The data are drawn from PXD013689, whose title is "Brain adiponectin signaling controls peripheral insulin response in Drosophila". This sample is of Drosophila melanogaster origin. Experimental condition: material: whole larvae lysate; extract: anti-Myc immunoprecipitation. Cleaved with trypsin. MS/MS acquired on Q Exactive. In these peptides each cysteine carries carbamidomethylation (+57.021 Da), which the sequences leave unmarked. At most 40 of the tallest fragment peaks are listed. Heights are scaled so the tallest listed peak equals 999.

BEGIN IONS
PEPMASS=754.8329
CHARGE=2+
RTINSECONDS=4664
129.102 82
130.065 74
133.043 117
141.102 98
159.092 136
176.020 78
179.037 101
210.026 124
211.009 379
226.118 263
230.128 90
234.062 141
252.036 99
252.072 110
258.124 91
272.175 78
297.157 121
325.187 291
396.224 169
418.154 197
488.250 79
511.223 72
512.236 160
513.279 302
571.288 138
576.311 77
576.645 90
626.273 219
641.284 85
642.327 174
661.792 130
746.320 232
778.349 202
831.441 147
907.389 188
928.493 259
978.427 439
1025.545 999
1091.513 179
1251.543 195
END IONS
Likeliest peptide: WACIAEHESSYR
Assignment confidence: very strong
Modified residues: only the fixed ones
Molecular formula: C65H93N19O21S
Explained intensity: 35%
Residues the ladder does not order: E8-R12
Identified fragments: 641.284 (y5) | 778.349 (y6) | 907.389 (y7) | 978.427 (y8) | 1091.513 (y9) | 1251.543 (y10) | 626.273 (y10++) | 661.792 (y11++) | 258.124 (b2) | 418.154 (b3) | 230.128 (a2) | 746.320 (p-NH3++) | 133.043 (immonium C(cam)) | 159.092 (immonium W)